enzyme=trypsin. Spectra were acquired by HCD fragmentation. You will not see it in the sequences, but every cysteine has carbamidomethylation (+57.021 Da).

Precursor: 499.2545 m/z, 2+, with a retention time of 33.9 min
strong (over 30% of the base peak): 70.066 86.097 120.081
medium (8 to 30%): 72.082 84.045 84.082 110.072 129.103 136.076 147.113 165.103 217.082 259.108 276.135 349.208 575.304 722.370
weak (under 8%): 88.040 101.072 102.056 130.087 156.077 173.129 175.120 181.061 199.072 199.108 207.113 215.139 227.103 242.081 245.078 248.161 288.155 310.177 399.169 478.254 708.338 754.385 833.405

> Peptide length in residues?
The peptide has 8 residues.

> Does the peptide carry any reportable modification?
The answer is no.

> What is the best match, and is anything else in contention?
FQFPETTK
Estimated confidence: 0.99

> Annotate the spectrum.
m/z 70.066: imm(P)
m/z 84.045: imm(E-H2O)
m/z 84.082: imm(K-NH3)
m/z 101.072: imm(Q)
m/z 102.056: imm(E)
m/z 120.081: imm(F)
m/z 129.103: y1-H2O+
m/z 130.087: y1-NH3+
m/z 147.113: y1+
m/z 199.108: internal PE-CO
m/z 227.103: internal PE
m/z 248.161: y2+
m/z 259.108: b2-NH3+
m/z 276.135: b2+
m/z 288.155: y5++
m/z 349.208: y3+
m/z 478.254: y4+
m/z 575.304: y5+
m/z 722.370: y6+
m/z 833.405: y7-NH3+

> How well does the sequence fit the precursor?
With a calculated m/z of 499.2531, the error comes to +2.8 ppm.

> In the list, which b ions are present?
b2.